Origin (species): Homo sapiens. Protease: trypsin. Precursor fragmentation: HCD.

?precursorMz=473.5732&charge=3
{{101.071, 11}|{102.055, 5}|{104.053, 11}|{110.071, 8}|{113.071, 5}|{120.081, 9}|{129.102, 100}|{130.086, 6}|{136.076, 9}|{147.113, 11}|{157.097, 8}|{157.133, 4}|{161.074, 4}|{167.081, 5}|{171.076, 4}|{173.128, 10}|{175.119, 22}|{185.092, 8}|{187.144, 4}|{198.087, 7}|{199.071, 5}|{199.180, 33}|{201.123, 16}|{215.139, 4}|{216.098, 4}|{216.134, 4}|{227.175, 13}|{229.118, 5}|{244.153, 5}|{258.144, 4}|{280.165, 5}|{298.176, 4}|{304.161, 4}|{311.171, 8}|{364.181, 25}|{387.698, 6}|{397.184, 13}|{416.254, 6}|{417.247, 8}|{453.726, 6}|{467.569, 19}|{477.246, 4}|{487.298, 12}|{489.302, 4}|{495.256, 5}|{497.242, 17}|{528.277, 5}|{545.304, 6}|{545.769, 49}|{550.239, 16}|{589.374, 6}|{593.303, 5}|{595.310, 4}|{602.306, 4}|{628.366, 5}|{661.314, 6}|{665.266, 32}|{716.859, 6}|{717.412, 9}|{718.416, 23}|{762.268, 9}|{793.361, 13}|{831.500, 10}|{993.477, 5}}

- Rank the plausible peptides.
  QSLPSLKDSC(+57.02)QR [secure, 99%]

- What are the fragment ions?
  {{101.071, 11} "a1"|{102.055, 5} "unassigned"|{104.053, 11} "unassigned"|{110.071, 8} "unassigned"|{113.071, 5} "unassigned"|{120.081, 9} "unassigned"|{129.102, 100} "unassigned"|{130.086, 6} "unassigned"|{136.076, 9} "unassigned"|{147.113, 11} "unassigned"|{157.097, 8} "unassigned"|{157.133, 4} "unassigned"|{161.074, 4} "unassigned"|{167.081, 5} "unassigned"|{171.076, 4} "unassigned"|{173.128, 10} "unassigned"|{175.119, 22} "y1"|{185.092, 8} "unassigned"|{187.144, 4} "unassigned"|{198.087, 7} "b2-H2O"|{199.071, 5} "b2-NH3"|{199.180, 33} "unassigned"|{201.123, 16} "unassigned"|{215.139, 4} "unassigned"|{216.098, 4} "b2"|{216.134, 4} "unassigned"|{227.175, 13} "unassigned"|{229.118, 5} "unassigned"|{244.153, 5} "unassigned"|{258.144, 4} "unassigned"|{280.165, 5} "internal SLP-H2O"|{298.176, 4} "internal SLP"|{304.161, 4} "unassigned"|{311.171, 8} "b3-H2O"|{364.181, 25} "y9+++"|{387.698, 6} "unassigned"|{397.184, 13} "y6++"|{416.254, 6} "unassigned"|{417.247, 8} "unassigned"|{453.726, 6} "y7++"|{467.569, 19} "p-H2O+++"|{477.246, 4} "unassigned"|{487.298, 12} "unassigned"|{489.302, 4} "unassigned"|{495.256, 5} "b5-H2O"|{497.242, 17} "y8++"|{528.277, 5} "unassigned"|{545.304, 6} "unassigned"|{545.769, 49} "y9++"|{550.239, 16} "y4"|{589.374, 6} "unassigned"|{593.303, 5} "y10-H2O++"|{595.310, 4} "unassigned"|{602.306, 4} "y10++"|{628.366, 5} "unassigned"|{661.314, 6} "unassigned"|{665.266, 32} "y5"|{716.859, 6} "unassigned"|{717.412, 9} "unassigned"|{718.416, 23} "unassigned"|{762.268, 9} "unassigned"|{793.361, 13} "y6"|{831.500, 10} "unassigned"|{993.477, 5} "y8"}